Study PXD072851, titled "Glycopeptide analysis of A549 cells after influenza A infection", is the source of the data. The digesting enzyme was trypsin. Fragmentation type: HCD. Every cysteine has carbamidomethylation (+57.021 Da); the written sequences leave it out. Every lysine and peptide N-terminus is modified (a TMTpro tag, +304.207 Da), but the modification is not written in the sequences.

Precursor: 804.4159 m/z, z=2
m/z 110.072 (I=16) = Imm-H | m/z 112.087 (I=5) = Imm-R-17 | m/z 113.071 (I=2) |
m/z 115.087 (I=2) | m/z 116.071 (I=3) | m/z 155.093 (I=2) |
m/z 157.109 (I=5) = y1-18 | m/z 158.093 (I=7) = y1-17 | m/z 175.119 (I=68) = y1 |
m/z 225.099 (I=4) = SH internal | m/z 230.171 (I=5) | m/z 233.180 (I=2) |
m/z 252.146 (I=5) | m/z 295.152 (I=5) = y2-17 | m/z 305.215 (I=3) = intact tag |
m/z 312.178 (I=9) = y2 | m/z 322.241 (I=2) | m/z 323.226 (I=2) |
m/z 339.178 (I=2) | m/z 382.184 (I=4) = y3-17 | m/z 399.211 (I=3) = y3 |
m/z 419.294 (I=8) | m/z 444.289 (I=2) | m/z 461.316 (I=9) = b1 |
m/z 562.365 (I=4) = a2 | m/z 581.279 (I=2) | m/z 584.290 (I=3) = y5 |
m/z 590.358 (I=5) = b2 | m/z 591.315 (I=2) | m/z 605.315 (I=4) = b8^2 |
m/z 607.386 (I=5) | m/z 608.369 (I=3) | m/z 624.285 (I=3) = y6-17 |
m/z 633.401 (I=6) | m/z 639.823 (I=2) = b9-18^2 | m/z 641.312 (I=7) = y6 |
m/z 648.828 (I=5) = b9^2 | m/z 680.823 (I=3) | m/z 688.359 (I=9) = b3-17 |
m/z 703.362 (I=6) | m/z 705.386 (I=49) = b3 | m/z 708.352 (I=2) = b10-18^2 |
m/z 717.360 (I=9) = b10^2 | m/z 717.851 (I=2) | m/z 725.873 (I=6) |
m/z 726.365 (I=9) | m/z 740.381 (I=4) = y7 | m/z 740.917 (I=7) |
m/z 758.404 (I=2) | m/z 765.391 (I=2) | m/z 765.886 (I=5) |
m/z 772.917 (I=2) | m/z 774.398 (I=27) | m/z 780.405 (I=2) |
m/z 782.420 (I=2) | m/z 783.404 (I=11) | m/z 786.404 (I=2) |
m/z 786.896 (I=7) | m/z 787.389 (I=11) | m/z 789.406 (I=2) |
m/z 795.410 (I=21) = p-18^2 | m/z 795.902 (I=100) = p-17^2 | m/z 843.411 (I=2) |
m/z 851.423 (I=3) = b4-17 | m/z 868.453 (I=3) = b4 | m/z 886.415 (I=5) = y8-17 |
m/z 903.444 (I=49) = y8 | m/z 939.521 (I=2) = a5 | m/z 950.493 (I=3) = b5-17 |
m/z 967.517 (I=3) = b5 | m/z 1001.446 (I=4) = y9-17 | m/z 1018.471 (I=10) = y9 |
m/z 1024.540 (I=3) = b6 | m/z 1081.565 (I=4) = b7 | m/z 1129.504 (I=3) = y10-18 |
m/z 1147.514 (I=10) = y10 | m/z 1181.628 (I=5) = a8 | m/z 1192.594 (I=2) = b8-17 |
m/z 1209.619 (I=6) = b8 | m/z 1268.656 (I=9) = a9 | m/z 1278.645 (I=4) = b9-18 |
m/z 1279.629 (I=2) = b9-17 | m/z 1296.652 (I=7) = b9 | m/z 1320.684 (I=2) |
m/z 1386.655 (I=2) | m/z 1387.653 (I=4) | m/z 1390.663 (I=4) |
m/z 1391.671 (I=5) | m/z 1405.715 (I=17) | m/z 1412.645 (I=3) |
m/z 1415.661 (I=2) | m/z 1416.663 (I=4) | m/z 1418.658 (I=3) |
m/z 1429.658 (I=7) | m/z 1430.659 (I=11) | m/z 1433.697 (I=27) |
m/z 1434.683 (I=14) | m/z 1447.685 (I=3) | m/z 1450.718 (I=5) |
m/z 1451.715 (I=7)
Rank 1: REDYVGGQSHR (99%)
Modifications: only the fixed ones
Molecular formula: C61[13C]7H107N21[15N]2O22
Bond coverage: 10 of 10
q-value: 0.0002
Protein: E3 ubiquitin-protein ligase RBBP6 (RBBP6, Q7Z6E9)
Protein positions: 880-890
Neutral mass: 1606.817 Da
Residues whose order the peaks leave open: none